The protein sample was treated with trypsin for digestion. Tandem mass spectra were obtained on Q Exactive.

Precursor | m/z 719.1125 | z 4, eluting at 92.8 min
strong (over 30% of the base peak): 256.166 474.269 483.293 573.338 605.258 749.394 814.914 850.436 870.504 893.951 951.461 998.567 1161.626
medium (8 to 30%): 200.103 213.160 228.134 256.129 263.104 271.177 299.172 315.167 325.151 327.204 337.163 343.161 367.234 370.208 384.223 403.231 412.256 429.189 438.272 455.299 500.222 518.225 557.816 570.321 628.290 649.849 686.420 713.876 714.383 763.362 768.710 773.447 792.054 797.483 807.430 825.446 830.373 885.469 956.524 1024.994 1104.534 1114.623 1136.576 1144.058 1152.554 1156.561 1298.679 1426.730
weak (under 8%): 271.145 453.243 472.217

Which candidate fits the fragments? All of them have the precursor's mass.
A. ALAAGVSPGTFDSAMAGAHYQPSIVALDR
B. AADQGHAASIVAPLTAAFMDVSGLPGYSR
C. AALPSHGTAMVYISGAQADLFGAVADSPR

The answer is A, ALAAGVSPGTFDSAMAGAHYQPSIVALDR. b and y ions with a match: 26 for A, 1 for B and 1 for C.

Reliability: confident
Explained peaks:
ion	m/z
int AAG	200.103
int IV	213.160
int AGV	228.134
int PGT	256.129
b3	256.166
int FD	263.104
int AAGV	299.172
int AGVS	315.167
b4	327.204
int AGAH	337.163
int SPGT	343.161
b5	384.223
y3	403.231
int HYQ	429.189
a6	455.299
y4	474.269
b6	483.293
int AHYQ	500.222
int PGTFD	518.225
b7	570.321
y5	573.338
int PGTFDS	605.258
y11^2	649.849
y6	686.420
y13^2	713.876
y13^2 isotope	714.383
y14^2	749.394
y22^3	768.710
y7	773.447
b10-H2O	807.430
y15^2	814.914
b10	825.446
y16^2	850.436
y8	870.504
y17^2	893.951
y18^2	951.461
y9	998.567
y19^2	1024.994
y22-NH3^2	1144.058
y22^2	1152.554
b13-H2O	1156.561
y10	1161.626
y11	1298.679
y13	1426.730